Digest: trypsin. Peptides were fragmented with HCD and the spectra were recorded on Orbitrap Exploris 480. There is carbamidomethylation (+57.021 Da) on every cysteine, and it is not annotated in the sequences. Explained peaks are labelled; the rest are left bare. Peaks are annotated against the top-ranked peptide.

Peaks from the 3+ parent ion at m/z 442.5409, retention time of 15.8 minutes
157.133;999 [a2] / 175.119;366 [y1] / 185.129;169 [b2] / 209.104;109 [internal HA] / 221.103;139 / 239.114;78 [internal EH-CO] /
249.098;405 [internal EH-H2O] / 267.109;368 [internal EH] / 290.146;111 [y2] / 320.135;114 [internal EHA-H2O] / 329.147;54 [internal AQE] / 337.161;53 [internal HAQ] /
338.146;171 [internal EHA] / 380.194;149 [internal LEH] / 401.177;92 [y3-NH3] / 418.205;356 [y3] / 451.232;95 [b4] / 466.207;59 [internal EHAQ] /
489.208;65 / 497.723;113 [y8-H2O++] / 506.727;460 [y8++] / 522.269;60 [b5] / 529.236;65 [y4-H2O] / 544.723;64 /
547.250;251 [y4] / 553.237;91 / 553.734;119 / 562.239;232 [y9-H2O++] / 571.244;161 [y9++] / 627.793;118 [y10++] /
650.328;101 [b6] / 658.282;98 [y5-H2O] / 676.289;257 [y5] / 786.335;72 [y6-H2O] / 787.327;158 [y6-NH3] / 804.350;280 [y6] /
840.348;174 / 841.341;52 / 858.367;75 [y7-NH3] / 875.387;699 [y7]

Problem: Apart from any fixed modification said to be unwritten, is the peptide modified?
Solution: No modifications to list.

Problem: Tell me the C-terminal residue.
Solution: Arginine (R)

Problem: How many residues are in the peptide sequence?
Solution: Its length is 11 residues.

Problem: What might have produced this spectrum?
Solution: ALEHAQEEQDR 0.99

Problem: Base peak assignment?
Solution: That peak, m/z 157.133, is a2: the first 2 residues (AL), charge 1+, minus CO.